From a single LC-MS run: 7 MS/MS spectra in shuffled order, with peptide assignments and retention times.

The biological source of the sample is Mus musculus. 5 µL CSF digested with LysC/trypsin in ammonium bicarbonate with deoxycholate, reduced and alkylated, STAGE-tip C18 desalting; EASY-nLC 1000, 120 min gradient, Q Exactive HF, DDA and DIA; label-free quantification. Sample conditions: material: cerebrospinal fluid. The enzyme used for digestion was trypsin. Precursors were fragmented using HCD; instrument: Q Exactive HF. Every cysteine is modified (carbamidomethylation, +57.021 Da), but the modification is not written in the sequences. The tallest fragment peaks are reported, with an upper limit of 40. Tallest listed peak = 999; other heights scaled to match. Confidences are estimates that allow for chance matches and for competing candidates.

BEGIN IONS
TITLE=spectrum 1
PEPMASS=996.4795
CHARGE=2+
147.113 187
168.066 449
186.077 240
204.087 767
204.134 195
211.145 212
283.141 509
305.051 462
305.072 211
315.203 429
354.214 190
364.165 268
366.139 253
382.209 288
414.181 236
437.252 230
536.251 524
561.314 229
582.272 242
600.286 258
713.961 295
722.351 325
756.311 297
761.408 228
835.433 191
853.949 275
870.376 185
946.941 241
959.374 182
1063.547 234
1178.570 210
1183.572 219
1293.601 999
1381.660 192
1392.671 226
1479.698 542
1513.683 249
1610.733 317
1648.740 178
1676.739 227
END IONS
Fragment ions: 147.113 [y1+ +K], 204.134 [y2+ +G], 364.165 [y3+ +C], 536.251 [y5+ +TA], 722.351 [y7+ +SV], 835.433 [y8+ +L], 1063.547 [y10+ +EV], 1178.570 [y11+ +D], 1293.601 [y12+ +N(deam)], 1392.671 [y13+ +V], 1479.698 [y14+ +S], 1610.733 [y15+ +M], 946.941 [y18++ +PNA], 382.209 [b4+], 600.286 [b6+ +MS], 582.272 [b6-H2O+], 354.214 [a4+], 283.141 [int. PNA], 414.181 [int. PNAM]
Matches: {"VPNAMSVN(deam)DEVLSVTACGK": 0.99}
RT: 78.4 min

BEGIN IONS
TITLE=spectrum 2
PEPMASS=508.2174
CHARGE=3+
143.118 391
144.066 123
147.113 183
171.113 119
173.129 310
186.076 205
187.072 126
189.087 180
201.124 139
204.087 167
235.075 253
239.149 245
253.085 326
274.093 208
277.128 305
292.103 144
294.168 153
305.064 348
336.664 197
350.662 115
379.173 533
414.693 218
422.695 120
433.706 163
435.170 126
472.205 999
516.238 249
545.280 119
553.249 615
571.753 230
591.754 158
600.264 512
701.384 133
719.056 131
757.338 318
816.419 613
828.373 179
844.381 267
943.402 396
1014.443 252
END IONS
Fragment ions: 253.085 [y2+ +M(ox)S], 294.168 [b2+ +RH], 553.249 [b5+ +SGD], 277.128 [b5++], 350.662 [b6++ +F], 757.338 [b7+ +G], 379.173 [b7++], 828.373 [b8+ +A], 414.693 [b8++], 943.402 [b9+ +D], 472.205 [b9++], 1014.443 [b10+ +A], 571.753 [b11++ +Q], 600.264 [b12++ +G], 189.087 [y2-CH4SO+], 235.075 [y2-H2O+], 516.238 [y6-CH4SO+], 591.754 [b12-NH3++], 187.072 [int. AD]
Matches: {"RHSGDFGADAQGAM(ox)S": 0.99}
RT: 19.2 min

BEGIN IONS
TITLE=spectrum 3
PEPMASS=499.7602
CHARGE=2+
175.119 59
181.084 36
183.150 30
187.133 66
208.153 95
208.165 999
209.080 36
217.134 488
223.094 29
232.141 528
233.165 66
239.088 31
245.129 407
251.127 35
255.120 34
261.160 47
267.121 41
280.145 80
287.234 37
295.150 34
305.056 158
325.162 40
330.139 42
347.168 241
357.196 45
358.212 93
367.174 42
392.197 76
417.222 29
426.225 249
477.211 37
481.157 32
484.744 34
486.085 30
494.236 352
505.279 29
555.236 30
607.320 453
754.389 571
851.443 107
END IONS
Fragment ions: 175.119 [y1+ +R], 232.141 [y2+ +G], 347.168 [y3+ +N(deam)], 494.236 [y4+ +F], 607.320 [y5+ +L], 754.389 [y6+ +F], 851.443 [y7+ +P], 426.225 [y7++], 245.129 [b2+ +FP], 392.197 [b3+ +F], 505.279 [b4+ +L], 330.139 [y3-NH3+], 477.211 [y4-NH3+], 217.134 [a2+], 233.165 [int. FL-CO], 261.160 [int. FL], 358.212 [int. PFL]
Matches: {"FPFLFN(deam)GR": 0.99}
RT: 101.5 min

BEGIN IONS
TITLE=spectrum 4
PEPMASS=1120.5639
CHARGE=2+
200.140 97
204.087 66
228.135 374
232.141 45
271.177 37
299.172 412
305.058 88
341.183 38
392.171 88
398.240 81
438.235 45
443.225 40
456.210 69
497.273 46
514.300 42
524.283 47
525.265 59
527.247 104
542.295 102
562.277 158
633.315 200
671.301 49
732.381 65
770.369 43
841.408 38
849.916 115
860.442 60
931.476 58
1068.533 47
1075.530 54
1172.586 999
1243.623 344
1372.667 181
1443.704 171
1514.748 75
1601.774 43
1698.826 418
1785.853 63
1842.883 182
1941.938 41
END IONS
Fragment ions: 232.141 [y2+ +GR], 392.171 [y3+ +C], 562.277 [y5+ +GL], 633.315 [y6+ +A], 732.381 [y7+ +V], 860.442 [y8+ +Q], 931.476 [y9+ +A], 1075.530 [y11+ +GS], 1172.586 [y12+ +P], 1243.623 [y13+ +A], 1372.667 [y14+ +E], 1443.704 [y15+ +A], 1514.748 [y16+ +A], 1601.774 [y17+ +S], 1698.826 [y18+ +P], 849.916 [y18++], 1785.853 [y19+ +S], 1842.883 [y20+ +G], 1941.938 [y21+ +V], 228.135 [b2+ +NL], 299.172 [b3+ +A], 398.240 [b4+ +V], 542.295 [b6+ +GS], 1068.533 [b12+], 841.408 [y18-NH3++], 438.235 [b5-NH3+], 524.283 [b6-H2O+], 525.265 [b6-NH3+], 200.140 [a2+], 271.177 [a3+], 514.300 [a6+], 341.183 [int. VGSP], 456.210 [int. PSAAE], 527.247 [int. PSAAEA]
Matches: {"NLAVGSPSAAEAPGSAQVAGLCGR": 0.99}
RT: 69.2 min

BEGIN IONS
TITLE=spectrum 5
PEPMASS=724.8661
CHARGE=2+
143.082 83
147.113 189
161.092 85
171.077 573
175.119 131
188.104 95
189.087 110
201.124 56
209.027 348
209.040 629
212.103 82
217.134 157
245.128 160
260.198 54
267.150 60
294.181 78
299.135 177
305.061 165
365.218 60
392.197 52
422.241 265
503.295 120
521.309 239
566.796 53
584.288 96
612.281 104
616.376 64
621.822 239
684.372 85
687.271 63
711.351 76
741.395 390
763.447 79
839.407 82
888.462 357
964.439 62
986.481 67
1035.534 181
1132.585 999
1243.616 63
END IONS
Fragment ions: 147.113 [y1+ +K], 294.181 [y2+ +F], 365.218 [y3+ +A], 422.241 [y4+ +G], 521.309 [y5+ +V], 684.372 [y6+ +Y], 741.395 [y7+ +G], 888.462 [y8+ +F], 1035.534 [y9+ +F], 1132.585 [y10+ +P], 566.796 [y10++], 189.087 [b2+ +ST], 1243.616 [y11-NH3+], 171.077 [b2-H2O+], 299.135 [b3-H2O+], 161.092 [a2+], 217.134 [int. PF-CO], 245.128 [int. PF], 392.197 [int. PFF], 612.281 [int. PFFGY], 711.351 [int. PFFGYV]
Matches: {"STQPFFGYVGAFK": 0.99}
RT: 95.8 min

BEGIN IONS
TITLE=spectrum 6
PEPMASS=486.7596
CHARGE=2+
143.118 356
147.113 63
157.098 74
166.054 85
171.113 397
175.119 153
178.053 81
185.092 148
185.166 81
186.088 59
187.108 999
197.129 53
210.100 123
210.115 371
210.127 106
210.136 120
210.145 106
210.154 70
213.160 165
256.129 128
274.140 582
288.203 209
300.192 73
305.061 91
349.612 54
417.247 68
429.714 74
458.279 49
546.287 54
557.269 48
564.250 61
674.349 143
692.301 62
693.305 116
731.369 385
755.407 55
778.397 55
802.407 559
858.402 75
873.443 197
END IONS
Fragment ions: 175.119 [y1+ +R], 288.203 [y2+ +L], 417.247 [y3+ +E], 546.287 [y4+ +E], 674.349 [y6+ +GA], 731.369 [y7+ +G], 802.407 [y8+ +A], 873.443 [y9+ +A], 171.113 [b2+ +VA], 143.118 [a2+], 186.088 [int. AGG]
Matches: {"VAAGGAEELR": 0.99}
RT: 26.5 min

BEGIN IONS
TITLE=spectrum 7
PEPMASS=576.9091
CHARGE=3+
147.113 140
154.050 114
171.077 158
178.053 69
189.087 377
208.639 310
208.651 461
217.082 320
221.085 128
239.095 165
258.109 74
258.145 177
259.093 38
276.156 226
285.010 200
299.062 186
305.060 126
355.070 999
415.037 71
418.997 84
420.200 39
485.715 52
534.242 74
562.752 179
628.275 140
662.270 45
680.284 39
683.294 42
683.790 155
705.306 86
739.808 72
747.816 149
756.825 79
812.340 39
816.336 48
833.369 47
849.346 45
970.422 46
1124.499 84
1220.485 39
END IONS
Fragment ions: 147.113 [y1+ +K], 276.156 [y2+ +E], 705.306 [y6+], 833.369 [y7+ +Q], 970.422 [y8+ +H], 485.715 [y8++], 534.242 [y9++ +P], 1124.499 [y10+ +G], 562.752 [y10++], 628.275 [y11++ +M], 756.825 [y13++ +EQ], 217.082 [b2+ +SE], 258.145 [y2-H2O+], 816.336 [y7-NH3+], 683.294 [y12-H2O++], 683.790 [y12-NH3++], 747.816 [y13-H2O++], 812.340 [y14-H2O++], 189.087 [a2+], 258.109 [int. EQ], 259.093 [int. EE], 420.200 [int. GPHQ]
Matches: {"SEEQMGPHQEANDEK": 0.99}
RT: 15.0 min